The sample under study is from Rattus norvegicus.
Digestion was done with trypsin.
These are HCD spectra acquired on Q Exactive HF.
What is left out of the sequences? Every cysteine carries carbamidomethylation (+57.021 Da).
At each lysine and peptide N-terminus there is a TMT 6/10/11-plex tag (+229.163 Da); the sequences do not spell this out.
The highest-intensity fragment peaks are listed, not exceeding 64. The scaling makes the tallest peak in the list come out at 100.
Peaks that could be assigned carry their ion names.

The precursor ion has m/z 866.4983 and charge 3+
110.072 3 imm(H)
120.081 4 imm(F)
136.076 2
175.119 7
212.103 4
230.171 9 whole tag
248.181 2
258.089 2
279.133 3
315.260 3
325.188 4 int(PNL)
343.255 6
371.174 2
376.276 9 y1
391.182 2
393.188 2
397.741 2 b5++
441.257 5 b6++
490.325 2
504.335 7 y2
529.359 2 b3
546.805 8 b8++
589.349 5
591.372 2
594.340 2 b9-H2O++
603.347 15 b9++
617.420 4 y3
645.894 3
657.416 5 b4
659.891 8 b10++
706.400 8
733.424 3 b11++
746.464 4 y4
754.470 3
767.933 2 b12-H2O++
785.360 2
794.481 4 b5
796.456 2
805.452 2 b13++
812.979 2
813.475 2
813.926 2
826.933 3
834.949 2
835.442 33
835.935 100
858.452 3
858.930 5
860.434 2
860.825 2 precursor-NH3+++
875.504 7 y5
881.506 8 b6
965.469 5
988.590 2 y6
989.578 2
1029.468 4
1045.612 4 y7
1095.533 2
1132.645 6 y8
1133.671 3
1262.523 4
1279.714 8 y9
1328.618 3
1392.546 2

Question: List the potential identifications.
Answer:
* TVVQHSPNLIFSGIEEIQK (prob. 0.99)

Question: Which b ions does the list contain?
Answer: b3, b4, b5, b6, b8, b9, b10, b11 and b13.

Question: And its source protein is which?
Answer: Integrin alpha-1 (Itga1, P18614), residues 856 to 874.

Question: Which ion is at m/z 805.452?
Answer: The ion observed at m/z 805.452 is b13++. It represents the first 13 residues (TVVQHSPNLIFSG), charge 2+.

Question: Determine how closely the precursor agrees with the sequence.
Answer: Computed m/z 866.4950, giving +3.9 ppm error.